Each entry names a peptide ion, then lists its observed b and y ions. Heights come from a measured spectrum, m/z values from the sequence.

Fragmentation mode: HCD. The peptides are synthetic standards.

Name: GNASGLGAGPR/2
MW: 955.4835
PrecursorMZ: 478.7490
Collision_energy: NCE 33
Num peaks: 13
172.072 70 b(2)
175.119 6 y(1)
243.109 17 b(3)
272.172 10 y(2)
285.672 1 y(6)++
329.193 16 y(3)
330.141 1 b(4)
400.230 11 y(4)
457.252 87 y(5)
570.336 21 y(6)
627.357 88 y(7)
714.389 100 y(8)
785.426 42 y(9)

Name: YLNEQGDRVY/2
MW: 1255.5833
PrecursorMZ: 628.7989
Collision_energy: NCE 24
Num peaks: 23
182.081 16 y(1)
277.155 54 b(2)
281.150 8 y(2)
369.182 1 y(6)++
391.198 21 b(3)
433.704 2 y(7)++
437.251 9 y(3)
488.728 16 b(8)++
490.725 19 y(8)++
520.240 14 b(4)
538.262 29 b(9)++
547.267 10 y(9)++
552.278 8 y(4)
609.299 52 y(5)
648.299 8 b(5)
705.320 1 b(6)
737.358 41 y(6)
820.347 2 b(7)
866.400 29 y(7)
976.448 11 b(8)
980.443 100 y(8)
1075.517 6 b(9)
1093.527 9 y(9)

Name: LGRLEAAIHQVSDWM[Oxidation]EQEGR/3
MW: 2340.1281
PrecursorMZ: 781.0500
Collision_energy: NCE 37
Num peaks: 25
175.119 9 y(1)
232.140 14 y(2)
327.214 3 b(3)
356.211 4 b(7)++
361.183 5 y(3)
481.283 33 b(9)++
489.242 11 y(4)
545.312 48 b(10)++
569.341 8 b(5)
594.846 9 b(11)++
618.284 9 y(5)
638.362 3 b(12)++
640.378 8 b(6)
695.875 11 b(13)++
711.415 56 b(7)
759.326 3 y(12)++
765.320 5 y(6)
824.499 100 b(8)
951.399 8 y(7)
951.426 8 y(16)++
961.558 22 b(9)
1066.426 2 y(8)
1153.458 17 y(9)
1252.526 8 y(10)
1380.585 3 y(11)

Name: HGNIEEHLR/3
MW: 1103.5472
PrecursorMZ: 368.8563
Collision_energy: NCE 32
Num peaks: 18
175.119 71 y(1)
195.088 46 b(2)
213.135 56 y(3)++
277.656 4 y(4)++
288.203 88 y(2)
309.131 100 b(3)
342.177 2 y(5)++
398.719 4 y(6)++
409.183 1 b(7)++
422.215 77 b(4)
425.262 84 y(3)
455.741 1 y(7)++
484.251 3 y(8)++
551.257 24 b(5)
554.305 76 y(4)
680.300 11 b(6)
683.347 51 y(5)
796.431 8 y(6)

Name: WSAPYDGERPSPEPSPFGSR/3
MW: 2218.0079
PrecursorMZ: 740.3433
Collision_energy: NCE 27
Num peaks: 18
175.119 2 y(1)
274.119 13 b(2)
282.150 3 y(5)++
345.156 4 b(3)
374.193 5 y(7)++
487.241 2 y(9)++
563.294 4 y(5)
657.333 4 y(12)++
721.855 1 y(13)++
747.378 10 y(7)
750.365 23 y(14)++
807.879 15 y(15)++
889.411 14 y(16)++
937.937 100 y(17)++
973.456 38 y(18)++
973.474 38 y(9)
1016.972 25 y(19)++
1157.559 1 y(11)

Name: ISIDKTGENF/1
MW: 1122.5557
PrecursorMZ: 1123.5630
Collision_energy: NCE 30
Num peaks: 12
201.123 43 b(2)
429.234 60 b(4)
557.329 48 b(5)
567.241 10 y(5)
658.377 100 b(6)
695.336 66 y(6)
715.398 30 b(7)
810.363 57 y(7)
844.441 64 b(8)
923.447 25 y(8)
958.484 43 b(9)
1010.479 15 y(9)

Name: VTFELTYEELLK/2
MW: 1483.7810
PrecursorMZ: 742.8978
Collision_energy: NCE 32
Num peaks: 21
147.113 13 y(1)
201.123 47 b(2)
260.197 16 y(2)
348.192 5 b(3)
373.281 18 y(3)
448.242 1 y(7)++
477.234 17 b(4)
502.324 26 y(4)
504.784 1 y(8)++
569.306 1 y(9)++
590.318 3 b(5)
631.366 23 y(5)
642.840 1 y(10)++
691.366 1 b(6)
794.429 48 y(6)
895.477 100 y(7)
1008.561 79 y(8)
1112.515 1 b(9)
1137.604 47 y(9)
1284.672 39 y(10)
1385.720 10 y(11)

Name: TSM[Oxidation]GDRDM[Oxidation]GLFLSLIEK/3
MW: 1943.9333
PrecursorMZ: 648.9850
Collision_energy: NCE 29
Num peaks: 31
147.113 13 y(1)
189.087 32 b(2)
276.155 19 y(2)
336.122 2 b(3)
351.723 2 y(6)++
389.239 15 y(3)
390.153 2 b(7)++
425.258 8 y(7)++
463.671 4 b(8)++
492.181 11 b(9)++
502.324 7 y(4)
548.724 11 b(10)++
589.356 41 y(5)
622.258 4 b(11)++
678.800 2 b(12)++
702.440 47 y(6)
719.392 5 y(12)++
722.316 3 b(13)++
776.906 9 y(13)++
778.858 1 b(14)++
779.299 2 b(7)
805.416 99 y(14)++
849.508 83 y(7)
878.934 100 y(15)++
922.450 26 y(16)++
926.334 2 b(8)
962.592 4 y(8)
983.356 13 b(9)
1019.614 6 y(9)
1096.440 11 b(10)
1243.508 4 b(11)

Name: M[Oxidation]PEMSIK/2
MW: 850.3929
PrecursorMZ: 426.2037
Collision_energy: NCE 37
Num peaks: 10
147.113 100 y(1)
245.095 13 b(2)
260.197 20 y(2)
347.229 29 y(3)
352.686 14 y(6)++
374.138 12 b(3)
478.269 22 y(4)
505.179 1 b(4)
607.312 22 y(5)
704.365 23 y(6)

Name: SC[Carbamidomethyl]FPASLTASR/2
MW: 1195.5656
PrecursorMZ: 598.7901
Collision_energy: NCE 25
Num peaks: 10
248.070 42 b(2)
395.138 15 b(3)
401.725 15 y(8)++
434.236 3 y(4)
475.259 22 y(9)++
547.320 3 y(5)
634.352 7 y(6)
705.389 6 y(7)
802.442 100 y(8)
949.510 31 y(9)

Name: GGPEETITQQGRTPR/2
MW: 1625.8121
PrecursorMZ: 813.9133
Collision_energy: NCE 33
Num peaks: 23
175.119 36 y(1)
212.103 23 b(3)
272.172 80 y(2)
341.146 26 b(4)
373.219 53 y(3)
421.733 8 y(7)++
470.188 25 b(5)
472.257 16 y(8)++
528.799 15 y(9)++
529.320 8 y(4)
571.236 29 b(6)
579.323 100 y(10)++
643.844 88 y(11)++
684.320 16 b(7)
714.401 7 y(6)
756.892 49 y(13)++
785.403 17 y(14)++
842.459 8 y(7)
913.426 6 b(9)
943.507 27 y(8)
1056.591 8 y(9)
1254.607 21 b(12)
1355.655 21 b(13)

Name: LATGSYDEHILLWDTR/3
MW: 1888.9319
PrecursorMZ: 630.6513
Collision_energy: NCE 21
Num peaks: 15
175.119 1 y(1)
185.128 32 b(2)
276.167 17 y(2)
286.176 6 b(3)
343.198 2 b(4)
577.273 6 y(4)
649.330 2 y(10)++
690.357 5 y(5)
708.320 2 b(7)
730.862 5 y(11)++
774.378 13 y(12)++
802.889 26 y(13)++
807.894 5 b(14)++
853.413 100 y(14)++
888.931 27 y(15)++